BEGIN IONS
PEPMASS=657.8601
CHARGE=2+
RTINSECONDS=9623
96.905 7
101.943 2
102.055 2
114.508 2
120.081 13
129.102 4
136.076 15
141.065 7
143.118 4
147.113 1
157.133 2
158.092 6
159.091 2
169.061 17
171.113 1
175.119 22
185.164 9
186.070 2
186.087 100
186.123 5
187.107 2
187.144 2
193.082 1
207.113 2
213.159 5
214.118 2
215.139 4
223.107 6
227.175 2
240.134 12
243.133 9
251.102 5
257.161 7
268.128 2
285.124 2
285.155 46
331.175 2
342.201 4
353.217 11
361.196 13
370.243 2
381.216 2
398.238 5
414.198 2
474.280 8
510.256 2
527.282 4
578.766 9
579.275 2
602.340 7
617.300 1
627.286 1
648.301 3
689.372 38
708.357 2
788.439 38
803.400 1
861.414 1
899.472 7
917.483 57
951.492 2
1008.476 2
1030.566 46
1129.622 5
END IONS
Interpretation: ANVLEVSQLWR [confident, 99%]
Modified residues: none | Calculated mass: 1313.7092 Da | Bonds covered: 9 of 10 | Order taken from the database: A1-N2
Fragment annotation: b2 (186.087) | y7 (917.483) | b3 (285.155) | y8 (1030.566) | y5 (689.372) | y6 (788.439) | y1 (175.119) | b2-NH3 (169.061) | y2 (361.196) | int. VL-CO (185.164) | int. LE (243.133) | y3 (474.280) | y7-H2O (899.472) | y4 (602.340) | a3 (257.161) | a2 (158.092) | int. NV-CO (186.123) | b4 (398.238) | int. VL (213.159) | int. VLE (342.201) | int. LE-CO (215.139) | b5 (527.282) | int. NV (214.118) | b5-NH3 (510.256) | W immonium (159.091) | E immonium (102.055) | b4-NH3 (381.216) | a4 (370.243) | b3-NH3 (268.128) | int. VS (187.107)

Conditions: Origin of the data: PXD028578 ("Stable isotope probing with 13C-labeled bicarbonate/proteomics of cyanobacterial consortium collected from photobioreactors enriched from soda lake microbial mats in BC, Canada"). The specimen is from Phormidium sp. OSCR. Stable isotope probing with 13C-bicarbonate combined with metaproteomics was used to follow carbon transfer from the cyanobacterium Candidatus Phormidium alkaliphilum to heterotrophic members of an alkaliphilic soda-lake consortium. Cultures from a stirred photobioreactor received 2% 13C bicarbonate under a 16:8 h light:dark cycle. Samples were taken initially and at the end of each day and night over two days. Sample details: material: cell pellet; treatment: 13C-bicarbonate (2% 13C); setting: stirred photobioreactor, 16:8 h light:dark. Enzymatic digestion was performed using trypsin. Measured on Q Exactive (HCD).